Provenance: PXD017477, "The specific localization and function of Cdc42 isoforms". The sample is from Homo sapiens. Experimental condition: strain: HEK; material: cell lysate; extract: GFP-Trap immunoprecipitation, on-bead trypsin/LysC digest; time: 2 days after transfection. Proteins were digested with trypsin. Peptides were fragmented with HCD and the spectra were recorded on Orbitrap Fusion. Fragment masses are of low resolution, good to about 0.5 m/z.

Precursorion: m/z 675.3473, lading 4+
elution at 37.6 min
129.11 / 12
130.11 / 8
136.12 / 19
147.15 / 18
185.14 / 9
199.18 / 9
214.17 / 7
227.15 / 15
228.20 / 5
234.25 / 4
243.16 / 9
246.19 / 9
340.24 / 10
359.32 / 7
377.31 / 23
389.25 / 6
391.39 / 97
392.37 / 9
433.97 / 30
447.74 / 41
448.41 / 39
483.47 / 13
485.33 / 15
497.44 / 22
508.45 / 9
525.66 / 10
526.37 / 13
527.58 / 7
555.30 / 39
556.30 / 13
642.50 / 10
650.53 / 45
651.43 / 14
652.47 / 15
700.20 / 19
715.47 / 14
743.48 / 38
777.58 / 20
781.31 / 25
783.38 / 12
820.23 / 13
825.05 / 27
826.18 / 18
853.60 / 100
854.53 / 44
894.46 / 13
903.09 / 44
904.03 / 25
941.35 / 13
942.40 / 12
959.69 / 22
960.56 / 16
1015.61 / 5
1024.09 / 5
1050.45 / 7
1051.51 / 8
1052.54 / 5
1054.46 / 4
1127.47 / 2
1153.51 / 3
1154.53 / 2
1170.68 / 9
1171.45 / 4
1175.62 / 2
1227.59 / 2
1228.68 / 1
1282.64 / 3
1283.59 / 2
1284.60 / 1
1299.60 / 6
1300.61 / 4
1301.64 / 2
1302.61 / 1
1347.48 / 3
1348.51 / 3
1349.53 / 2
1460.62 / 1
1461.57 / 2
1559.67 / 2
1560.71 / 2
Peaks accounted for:
147.15 → y(1) +K
246.19 → y(2) +V
359.32 → y(3) +L
1299.60 → y(12)
650.53 → y(12)^2
433.97 → y(12)^3
743.48 → y(14)^2 +SV
825.05 → y(15)^2 +Y
853.60 → y(16)^2 +G
903.09 → y(17)^2 +V
959.69 → y(18)^2 +I
1024.09 → y(19)^2 +E
715.47 → y(20)^3 +P
555.30 → b(4)
652.47 → b(5) +P
781.31 → b(6) +E
391.39 → b(6)^2
894.46 → b(7) +I
447.74 → b(7)^2
497.44 → b(8)^2 +V
1050.45 → b(9) +G
525.66 → b(9)^2
777.58 → b(14)^2
941.35 → b(17)^2 +RN(+0.98)G
1170.68 → b(21)^2
129.11 → y(1)-H2O
1127.47 → y(10)-H2O
234.25 → a(2)
700.20 → y(13)^2 or b(12)^2
136.12 → immonium Y
556.30 → b(4) iso1
Peptide: NFRHPEIVGYSVPGRN(+0.98)GQSQDLVK
Estimated confidence: 0.75
Competing matches: NFRHPEIVGYSVPGRNGQSQ(+0.98)DLVK - 0.05; NFRHPEIVGYSVPGRNGQ(+0.98)SQDLVK - 0.05
Positional isomers that this scan does not fully resolve.
Protein match: Dynamin-binding protein (DNMBP, Q6XZF7)